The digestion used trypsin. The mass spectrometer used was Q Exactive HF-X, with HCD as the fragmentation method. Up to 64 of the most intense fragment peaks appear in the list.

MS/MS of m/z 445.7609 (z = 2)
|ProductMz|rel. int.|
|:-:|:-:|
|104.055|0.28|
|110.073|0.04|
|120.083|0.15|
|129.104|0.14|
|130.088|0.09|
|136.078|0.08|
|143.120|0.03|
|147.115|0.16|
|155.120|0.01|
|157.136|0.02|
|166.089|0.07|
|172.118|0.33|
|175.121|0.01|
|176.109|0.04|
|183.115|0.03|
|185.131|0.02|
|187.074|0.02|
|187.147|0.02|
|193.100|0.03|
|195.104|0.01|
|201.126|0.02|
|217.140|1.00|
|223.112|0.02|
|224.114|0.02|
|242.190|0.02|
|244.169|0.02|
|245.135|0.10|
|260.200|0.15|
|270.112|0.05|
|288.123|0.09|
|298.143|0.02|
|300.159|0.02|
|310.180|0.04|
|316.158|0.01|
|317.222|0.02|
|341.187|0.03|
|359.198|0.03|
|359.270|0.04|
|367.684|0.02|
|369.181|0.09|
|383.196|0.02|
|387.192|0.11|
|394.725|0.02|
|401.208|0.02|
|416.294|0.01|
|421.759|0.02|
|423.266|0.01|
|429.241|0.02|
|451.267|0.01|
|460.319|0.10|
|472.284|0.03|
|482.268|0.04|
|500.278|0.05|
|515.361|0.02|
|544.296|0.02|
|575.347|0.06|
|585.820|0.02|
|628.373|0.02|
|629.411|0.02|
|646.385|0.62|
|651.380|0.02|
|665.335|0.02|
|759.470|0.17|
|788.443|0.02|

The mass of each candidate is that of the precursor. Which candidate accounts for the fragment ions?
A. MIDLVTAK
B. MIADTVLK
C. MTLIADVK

B fits best. Number of matched b and y ions: 4 for A, 8 for B and 2 for C.

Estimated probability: 99%
Assigned peaks: 104.06 (immonium M) | 129.10 (y_1-H2O) | 130.09 (y_1-NH3) | 147.12 (y_1) | 157.14 (internal IA-CO) | 183.12 (internal TV-H2O) | 185.13 (internal IA) | 187.07 (internal AD) | 201.13 (internal TV) | 217.14 (a_2) | 242.19 (y_2-H2O) | 245.14 (b_2) | 260.20 (y_2) | 270.11 (internal ADT-H2O) | 288.12 (internal ADT) | 300.16 (internal IAD) | 359.27 (y_3) | 387.19 (internal ADTV) | 401.21 (internal IADT) | 429.24 (internal DTVL) | 460.32 (y_4) | 575.35 (y_5) | 628.37 (y_6-H2O) | 646.39 (y_6) | 759.47 (y_7)